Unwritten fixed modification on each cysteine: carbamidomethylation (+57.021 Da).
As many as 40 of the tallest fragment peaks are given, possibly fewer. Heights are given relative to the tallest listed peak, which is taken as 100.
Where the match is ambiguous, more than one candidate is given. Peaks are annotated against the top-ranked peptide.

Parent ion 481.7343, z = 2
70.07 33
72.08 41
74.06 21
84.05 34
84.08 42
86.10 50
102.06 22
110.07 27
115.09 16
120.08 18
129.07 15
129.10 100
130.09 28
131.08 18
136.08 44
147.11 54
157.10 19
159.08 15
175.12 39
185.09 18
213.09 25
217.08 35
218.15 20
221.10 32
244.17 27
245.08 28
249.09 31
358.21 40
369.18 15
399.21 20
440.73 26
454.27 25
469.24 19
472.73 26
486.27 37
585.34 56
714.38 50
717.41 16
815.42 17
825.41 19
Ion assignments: y1-H2O at 129.10 | y6 at 585.34 | y1 at 147.11 | y7 at 714.38 | imm. K-NH3 at 84.08 | imm. V at 72.08 | y4 at 358.21 | y5 at 486.27 | imm. E-H2O at 84.05 | imm. P at 70.07 | a2 at 221.10 | b2 at 249.09 | y1-NH3 at 130.09 | y2 at 244.17 | p-H2O++ at 472.73 | imm. E at 102.06 | imm. T at 74.06 | y8-H2O++ at 399.21 | y5-NH3 at 469.24 | b2-CH4SO at 185.09 | y8 at 815.42
Peptide matches:
  M[Oxidation]TEVQGGPK, 99%
Modifications: oxidation on M1 | Intensity explained: 61% | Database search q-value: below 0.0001 | Neutral mass: 961.454 Da

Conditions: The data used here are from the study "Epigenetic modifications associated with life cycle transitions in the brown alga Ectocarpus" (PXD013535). The sample analysed here came from Ectocarpus siliculosus. Conditions of this sample: strain: Ec32; material: histones from isolated nuclei; extract: acid-extracted histones, SDS-PAGE gel band, protease digest. Protease: trypsin. The instrument was Q Exactive HF-X, and the fragmentation method was HCD.